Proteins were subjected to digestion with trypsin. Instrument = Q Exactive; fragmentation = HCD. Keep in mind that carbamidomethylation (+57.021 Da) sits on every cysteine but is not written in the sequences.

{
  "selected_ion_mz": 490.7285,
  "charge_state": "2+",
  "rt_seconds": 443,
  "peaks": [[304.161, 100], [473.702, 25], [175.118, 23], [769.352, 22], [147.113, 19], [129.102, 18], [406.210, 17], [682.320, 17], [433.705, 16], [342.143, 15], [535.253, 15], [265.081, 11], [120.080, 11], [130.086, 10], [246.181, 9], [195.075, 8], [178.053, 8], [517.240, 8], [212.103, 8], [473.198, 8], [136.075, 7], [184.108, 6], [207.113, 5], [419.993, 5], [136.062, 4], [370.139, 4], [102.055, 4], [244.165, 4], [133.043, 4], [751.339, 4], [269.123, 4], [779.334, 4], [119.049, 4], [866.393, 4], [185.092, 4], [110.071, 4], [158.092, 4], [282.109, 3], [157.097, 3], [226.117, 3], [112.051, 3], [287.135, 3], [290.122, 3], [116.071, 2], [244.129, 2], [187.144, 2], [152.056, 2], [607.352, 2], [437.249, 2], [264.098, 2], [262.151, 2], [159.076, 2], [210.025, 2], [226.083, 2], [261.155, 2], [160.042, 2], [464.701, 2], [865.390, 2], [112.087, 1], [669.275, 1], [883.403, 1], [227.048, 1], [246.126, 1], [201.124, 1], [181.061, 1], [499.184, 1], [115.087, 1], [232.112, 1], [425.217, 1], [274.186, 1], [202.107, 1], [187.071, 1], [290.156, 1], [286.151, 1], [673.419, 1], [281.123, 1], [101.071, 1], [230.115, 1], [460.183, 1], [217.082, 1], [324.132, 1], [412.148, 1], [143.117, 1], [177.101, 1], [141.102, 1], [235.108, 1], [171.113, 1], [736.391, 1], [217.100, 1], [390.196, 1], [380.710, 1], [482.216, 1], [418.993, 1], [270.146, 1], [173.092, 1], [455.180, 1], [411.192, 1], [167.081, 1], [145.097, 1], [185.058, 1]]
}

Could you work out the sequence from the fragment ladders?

Precursor m/z = 490.7285, charge = 2+, neutral mass = 979.442 Da.

y series read C-terminus first; origin at water plus a proton (19.018):
y1 147.113: +128.095 = K
y2 246.181: +99.068 = V
y3 406.210: +160.029 = C(+57.02)
y4 535.253: +129.043 = E
y5 682.320: +147.067 = F
y6 769.352: +87.032 = S
Beyond the last y ion, up to the whole peptide (MH+): 211.10 = a gap (could be N + P, in either order)

What the steps support is <gap 211.10>SFECVK; they leave the rest open.

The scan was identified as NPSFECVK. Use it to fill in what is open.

211.10: NP, 211.096 by calculation
Its calculated mass is 979.443 Da, and the precursor gives 979.442.

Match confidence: 99%
Fragment assignments:
- immonium E, 102.06
- immonium F, 120.08
- y1-H2O, 129.10
- y1-NH3, 130.09
- immonium C(cam), 133.04
- y1, 147.11
- a2, 184.11
- b2-NH3, 195.08
- b2, 212.10
- y2, 246.18
- b3-H2O, 281.12
- b3-NH3, 282.11
- y3, 406.21
- y7^2, 433.71
- prec-NH3^2, 482.22
- y4-H2O, 517.24
- y4, 535.25
- y5, 682.32
- y6-H2O, 751.34
- y6, 769.35